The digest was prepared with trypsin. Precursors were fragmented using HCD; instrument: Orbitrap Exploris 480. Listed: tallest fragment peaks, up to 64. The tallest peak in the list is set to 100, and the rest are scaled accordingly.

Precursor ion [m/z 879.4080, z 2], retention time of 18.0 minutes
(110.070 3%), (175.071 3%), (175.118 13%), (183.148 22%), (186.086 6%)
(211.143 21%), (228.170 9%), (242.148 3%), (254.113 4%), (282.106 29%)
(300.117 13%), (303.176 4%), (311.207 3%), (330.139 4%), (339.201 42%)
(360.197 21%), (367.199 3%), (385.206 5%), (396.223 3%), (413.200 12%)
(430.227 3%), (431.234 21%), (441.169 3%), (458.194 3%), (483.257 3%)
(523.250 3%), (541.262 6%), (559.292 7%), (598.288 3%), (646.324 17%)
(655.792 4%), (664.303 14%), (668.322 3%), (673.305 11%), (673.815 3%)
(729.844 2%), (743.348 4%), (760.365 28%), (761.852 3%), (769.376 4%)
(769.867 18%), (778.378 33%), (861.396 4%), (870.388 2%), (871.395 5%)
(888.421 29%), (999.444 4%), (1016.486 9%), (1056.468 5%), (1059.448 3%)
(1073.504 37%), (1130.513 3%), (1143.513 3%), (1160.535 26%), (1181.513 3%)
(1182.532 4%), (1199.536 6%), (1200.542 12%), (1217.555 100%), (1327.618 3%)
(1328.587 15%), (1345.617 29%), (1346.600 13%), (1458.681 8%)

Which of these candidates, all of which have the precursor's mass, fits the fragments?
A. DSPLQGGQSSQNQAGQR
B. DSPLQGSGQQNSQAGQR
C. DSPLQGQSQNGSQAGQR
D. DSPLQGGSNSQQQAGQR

Option: B; peptide: DSPLQGSGQQNSQAGQR. How many b and y ions match? 19 for A, 23 for B, 18 for C and 18 for D.

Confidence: 99%
Matched peaks:
175.071  a2
175.118  y1
183.148  internal PL-CO
186.086  internal QG
211.143  internal PL
242.148  internal LQ
282.106  b3-H2O
300.117  b3
303.176  y2
330.139  internal QNS
339.201  internal PLQ
360.197  y3
385.206  a4
396.223  internal PLQG
413.200  b4
431.234  y4
458.194  internal QQNS
483.257  internal PLQGS
523.250  b5-H2O
541.262  b5
559.292  y5
598.288  b6
646.324  y6
664.303  y13-H2O++
673.305  y13++
729.844  y14++
743.348  y7-NH3
760.365  y7
769.376  y15-H2O++
769.867  y15-NH3++
778.378  y15++
870.388  b9
871.395  y8-NH3
888.421  y8
999.444  y9-NH3
1016.486  y9
1056.468  y10-NH3
1073.504  y10
1143.513  y11-NH3
1160.535  y11
1181.513  b12-H2O
1199.536  b12
1200.542  y12-NH3
1217.555  y12
1327.618  y13-H2O
1328.587  y13-NH3
1345.617  y13
1458.681  y14